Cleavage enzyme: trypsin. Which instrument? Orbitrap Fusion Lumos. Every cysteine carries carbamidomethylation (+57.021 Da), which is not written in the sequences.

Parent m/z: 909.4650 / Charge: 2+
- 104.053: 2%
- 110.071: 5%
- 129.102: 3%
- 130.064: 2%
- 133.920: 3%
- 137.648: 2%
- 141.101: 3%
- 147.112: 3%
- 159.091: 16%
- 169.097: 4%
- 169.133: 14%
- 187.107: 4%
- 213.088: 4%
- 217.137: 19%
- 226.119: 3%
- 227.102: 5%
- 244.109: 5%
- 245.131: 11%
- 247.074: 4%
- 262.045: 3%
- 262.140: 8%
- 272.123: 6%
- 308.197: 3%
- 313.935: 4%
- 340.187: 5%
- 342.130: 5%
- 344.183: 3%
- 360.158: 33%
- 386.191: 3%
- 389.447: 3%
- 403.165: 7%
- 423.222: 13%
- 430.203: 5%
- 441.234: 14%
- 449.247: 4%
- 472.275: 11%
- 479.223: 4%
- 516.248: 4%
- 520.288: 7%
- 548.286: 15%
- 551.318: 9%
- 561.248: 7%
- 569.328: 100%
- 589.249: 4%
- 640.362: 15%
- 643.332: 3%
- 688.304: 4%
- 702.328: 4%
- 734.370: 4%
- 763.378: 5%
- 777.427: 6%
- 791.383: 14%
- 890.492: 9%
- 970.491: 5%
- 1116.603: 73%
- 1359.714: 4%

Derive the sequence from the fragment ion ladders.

For the precursor at m/z 909.4650 in charge state 2+, the neutral mass is 1816.915 Da.

The y series goes from the C-terminus, and its starting value is water plus a proton (19.018):
y1 147.112: +128.094 = K
y2 262.140: +115.028 = D
y4 472.275: +210.135 = a gap that could be L/I + P
y5 569.328: +97.053 = P
y6 640.362: +71.034 = A
y7 777.427: +137.065 = H
y8 890.492: +113.065 = L/I
y10 1116.603: +226.111 = a gap that could be E + P
y12 1359.714: +243.111 = a gap that could be D + K, or G + W
Subtracting the last y ion from MH+: 458.21 = a gap that this step does not resolve

We read the b series from the N-terminus, starting from a proton (1.007):
b2 245.131: +244.124 = a gap that could be F + P, or L/I + M
b3 360.158: +115.027 = D
b? 516.248: +156.090 = a gap that could be R, or G + V
b? 702.328: +186.080 = W

Given the precursor mass, the b ion at 360.158 and the y ion at 1359.714 break bonds that are 99.06 apart: V
Given the precursor mass, the b ion at 516.248 and the y ion at 1359.714 break bonds that are 57.03 apart: G

What the steps support is [244.124]DVGW[226.111]LHAP[210.135]DK; they leave the rest open. Any L could be I.

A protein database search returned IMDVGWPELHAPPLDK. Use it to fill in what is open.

The gap of 244.124 is IM, calculated 244.125.
The gap of 226.111 is PE, calculated 226.095.
The gap of 210.135 is PL, calculated 210.137.
The whole peptide comes to 1816.918 Da, against 1816.915 measured.

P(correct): 0.99
Labelled peaks: y5 (569.328); y10 (1116.603); b3 (360.158); a2 (217.137); Imm-W (159.091); y6 (640.362); int(PELHA) (548.286); int(PPLD) (423.222); y4 (472.275); b2 (245.131); y8 (890.492); y5-H2O (551.318); y2 (262.140); int(MDVG) (403.165); int(DVG) (272.123); y7 (777.427); Imm-H (110.071); int(PEL) (340.187); int(PE) (227.102); int(GW) (244.109); b5 (516.248); y12 (1359.714); int(AP) (169.097); int(MD) (247.074); b6 (702.328); int(AP-CO) (141.101); y1-H2O (129.102); y11-NH3^2+ (643.332); int(PPL) (308.197); y1 (147.112); Imm-M (104.053)